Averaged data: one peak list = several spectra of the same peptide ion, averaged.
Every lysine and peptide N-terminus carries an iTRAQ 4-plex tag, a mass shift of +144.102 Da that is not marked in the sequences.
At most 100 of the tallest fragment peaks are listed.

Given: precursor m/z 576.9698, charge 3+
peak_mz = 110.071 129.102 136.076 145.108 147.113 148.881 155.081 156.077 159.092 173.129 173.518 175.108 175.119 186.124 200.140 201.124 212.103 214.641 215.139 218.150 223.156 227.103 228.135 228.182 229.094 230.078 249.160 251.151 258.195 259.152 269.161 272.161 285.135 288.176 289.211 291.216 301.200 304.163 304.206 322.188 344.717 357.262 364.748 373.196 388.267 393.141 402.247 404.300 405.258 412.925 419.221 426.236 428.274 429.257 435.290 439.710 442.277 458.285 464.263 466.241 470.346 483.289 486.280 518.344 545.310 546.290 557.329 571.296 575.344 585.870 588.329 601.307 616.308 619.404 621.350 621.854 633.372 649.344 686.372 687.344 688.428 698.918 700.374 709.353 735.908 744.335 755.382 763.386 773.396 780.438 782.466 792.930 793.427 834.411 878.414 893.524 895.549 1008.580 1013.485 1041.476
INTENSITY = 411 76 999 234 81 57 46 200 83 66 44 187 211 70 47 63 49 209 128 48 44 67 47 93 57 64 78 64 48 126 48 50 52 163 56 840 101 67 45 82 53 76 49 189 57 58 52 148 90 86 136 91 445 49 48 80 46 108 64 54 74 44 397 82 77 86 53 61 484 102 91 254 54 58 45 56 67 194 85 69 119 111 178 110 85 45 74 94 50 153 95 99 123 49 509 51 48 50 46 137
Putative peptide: NNIYNDYIFHK 99%
Mods: only the fixed ones
Elemental formula: C75[13C]6H117N19[15N]2O21
Peak assignments: 110.071 (imm H), 136.076 (imm Y), 145.108 (whole tag), 200.140 (int(NI-CO)), 214.641 (y_2 2+), 215.139 (y_2 2+ iso1), 228.135 (int(NI)), 230.078 (int(ND)), 259.152 (b_1), 285.135 (int(FH)), 288.176 (y_3 2+), 291.216 (y_1), 344.717 (y_4 2+), 373.196 (b_2), 393.141 (int(YND)), 428.274 (y_2), 458.285 (a_3), 486.280 (b_3), 557.329 (y_3-H2O), 571.296 (precursor-NH3 3+), 575.344 (y_3), 621.350 (a_4), 649.344 (b_4), 688.428 (y_4), 763.386 (b_5), 878.414 (b_6), 1013.485 (a_7), 1041.476 (b_7)

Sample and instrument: Sample organism: Plasmodium falciparum. Fragmentation: HCD.